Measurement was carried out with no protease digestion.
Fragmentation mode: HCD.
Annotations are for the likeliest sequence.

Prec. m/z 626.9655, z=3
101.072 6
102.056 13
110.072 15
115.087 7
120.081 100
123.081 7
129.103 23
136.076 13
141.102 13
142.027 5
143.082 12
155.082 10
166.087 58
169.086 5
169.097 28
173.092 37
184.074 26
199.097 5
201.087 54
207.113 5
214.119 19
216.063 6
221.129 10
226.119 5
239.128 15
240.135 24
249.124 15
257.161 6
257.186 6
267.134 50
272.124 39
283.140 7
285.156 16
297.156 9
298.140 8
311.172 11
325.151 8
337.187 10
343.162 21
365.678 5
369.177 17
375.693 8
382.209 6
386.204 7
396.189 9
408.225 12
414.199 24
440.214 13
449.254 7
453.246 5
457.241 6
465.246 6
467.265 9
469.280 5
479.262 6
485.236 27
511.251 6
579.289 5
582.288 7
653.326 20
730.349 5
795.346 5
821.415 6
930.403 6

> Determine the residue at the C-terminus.
The residue is phenylalanine (F).

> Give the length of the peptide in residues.
A total of 20 residues.

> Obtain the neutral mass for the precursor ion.
1877.875 Da, from (m/z − 1.00728) × 3.

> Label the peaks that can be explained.
ion	m/z
y1	166.087
y2	267.134
y8	930.403
b2	201.087
b3	272.124
b4	343.162
b5	414.199
b6	485.236
b7	582.288
b8	653.326
b10	821.415
y2-H2O	249.124
b4-H2O	325.151
b5-H2O	396.189
a2	173.092
a5	386.204
a6	457.241
int. AA-CO	115.087
int. AP-CO	141.102
int. AA	143.082
int. GP	155.082
int. AP	169.097
int. AAA	214.119
int. AGP	226.119
int. AAP	240.135
int. PGQ	283.140
int. AAAA	285.156
int. PAAG	297.156
int. AAAP	311.172
int. APAP	337.187
int. PAPAA	408.225
int. PAPAAG	465.246
imm Q	101.072
imm E	102.056
imm F	120.081

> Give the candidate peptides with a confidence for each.
AEAAAAPAPAAGPGQM[Oxidation]SFTF, probability 98%

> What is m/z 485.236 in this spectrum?
m/z 485.236 is labelled b6, which refers to the first 6 residues (AEAAAA), charge 1+.

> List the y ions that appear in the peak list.
y1, y2 and y8.

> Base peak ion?
The ion at m/z 120.081 is imm F, corresponding to the immonium ion of phenylalanine.

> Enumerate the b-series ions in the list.
b2, b3, b4, b5, b6, b7, b8 and b10.